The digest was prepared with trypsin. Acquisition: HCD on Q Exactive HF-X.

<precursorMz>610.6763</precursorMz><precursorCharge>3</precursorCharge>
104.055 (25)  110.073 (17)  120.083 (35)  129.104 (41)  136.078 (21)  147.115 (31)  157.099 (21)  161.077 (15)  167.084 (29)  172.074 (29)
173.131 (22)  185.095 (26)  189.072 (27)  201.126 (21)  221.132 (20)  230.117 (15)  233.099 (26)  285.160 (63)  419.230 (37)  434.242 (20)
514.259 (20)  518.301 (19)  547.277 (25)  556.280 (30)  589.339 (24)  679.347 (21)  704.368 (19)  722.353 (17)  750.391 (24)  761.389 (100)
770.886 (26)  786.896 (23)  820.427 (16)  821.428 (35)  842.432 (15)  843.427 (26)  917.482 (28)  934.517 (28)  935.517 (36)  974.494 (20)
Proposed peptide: VDKIVINMGVGDAVSNAK
Estimated confidence: high, 90%
Mods: none; Chemical formula: C78H136N22O26S; Monoisotopic mass: 1828.9717 Da; Bond coverage: 7 of 17; Precursor neutral mass: 1829.007 Da; Order not fixed by the main ion series: V1-M8, G9-V10, S15-A17
Annotation: 147.115 (y1), 419.230 (y4), 518.301 (y5), 589.339 (y6), 704.368 (y7), 761.389 (y8), 917.482 (y10), 129.104 (y1-18), 201.126 (y2-17), 843.427 (y9-17), 679.347 (y14-17(2+)), 104.055 (immonium M)